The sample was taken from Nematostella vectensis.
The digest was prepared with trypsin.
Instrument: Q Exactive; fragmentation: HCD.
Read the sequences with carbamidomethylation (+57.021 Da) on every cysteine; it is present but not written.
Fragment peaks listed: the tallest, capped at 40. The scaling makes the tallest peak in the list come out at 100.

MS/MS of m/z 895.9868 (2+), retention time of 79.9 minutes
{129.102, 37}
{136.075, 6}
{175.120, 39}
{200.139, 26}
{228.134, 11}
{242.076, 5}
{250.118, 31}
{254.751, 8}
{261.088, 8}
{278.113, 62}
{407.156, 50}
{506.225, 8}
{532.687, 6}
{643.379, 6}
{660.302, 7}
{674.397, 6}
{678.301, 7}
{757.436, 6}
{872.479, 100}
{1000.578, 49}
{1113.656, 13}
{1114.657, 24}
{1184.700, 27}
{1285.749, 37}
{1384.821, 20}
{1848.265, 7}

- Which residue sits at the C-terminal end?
  R = arginine.

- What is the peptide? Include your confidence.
  NYEVTAIKPTGITLDR
Est. probability: 99%

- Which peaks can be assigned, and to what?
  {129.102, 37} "unassigned"
{136.075, 6} "imm Y"
{175.120, 39} "y1"
{200.139, 26} "unassigned"
{228.134, 11} "unassigned"
{242.076, 5} "unassigned"
{250.118, 31} "a2"
{254.751, 8} "unassigned"
{261.088, 8} "b2-NH3"
{278.113, 62} "b2"
{407.156, 50} "b3"
{506.225, 8} "b4"
{532.687, 6} "unassigned"
{643.379, 6} "y12++"
{660.302, 7} "b6-H2O"
{674.397, 6} "unassigned"
{678.301, 7} "b6"
{757.436, 6} "y14++"
{872.479, 100} "y8"
{1000.578, 49} "y9"
{1113.656, 13} "y10"
{1114.657, 24} "unassigned"
{1184.700, 27} "y11"
{1285.749, 37} "y12"
{1384.821, 20} "y13"
{1848.265, 7} "unassigned"

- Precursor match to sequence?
  Expected m/z 895.9860; deviation +0.9 ppm.